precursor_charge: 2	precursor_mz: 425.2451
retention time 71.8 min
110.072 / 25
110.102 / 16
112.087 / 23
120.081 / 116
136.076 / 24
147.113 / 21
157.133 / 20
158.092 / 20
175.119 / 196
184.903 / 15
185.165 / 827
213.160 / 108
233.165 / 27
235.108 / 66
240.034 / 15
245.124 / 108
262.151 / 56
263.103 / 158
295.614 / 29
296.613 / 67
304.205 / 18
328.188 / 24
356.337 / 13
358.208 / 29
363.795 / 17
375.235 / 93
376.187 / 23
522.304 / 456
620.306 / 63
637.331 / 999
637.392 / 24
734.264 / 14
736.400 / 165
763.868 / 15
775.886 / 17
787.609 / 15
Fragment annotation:
637.331 y5
185.165 a2
522.304 y4
175.119 y1
736.400 y6
263.103 internal DF
120.081 immonium F
213.160 b2
245.124 y2-NH3
375.235 y3
235.108 internal DF-CO
620.306 y5-NH3
262.151 y2
358.208 y3-NH3
328.188 b3
112.087 immonium R-NH3
376.187 internal DFL
158.092 y1-NH3
Best hit: LVDFLSR
Confidence: 0.99
Other candidates: none
Modifications: none
Elemental formula: C39H64N10O11
Precursor mass error: +0.1 ppm
Share of listed intensity explained: 90%
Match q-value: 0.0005
Precursor neutral mass: 848.476 Da

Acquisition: organism=Homo sapiens. Experimental condition: material: brain microvessels; extract: tryptic peptides (FASP). Digestion of the proteins employed trypsin. Instrument and fragmentation method: Q Exactive HF, HCD.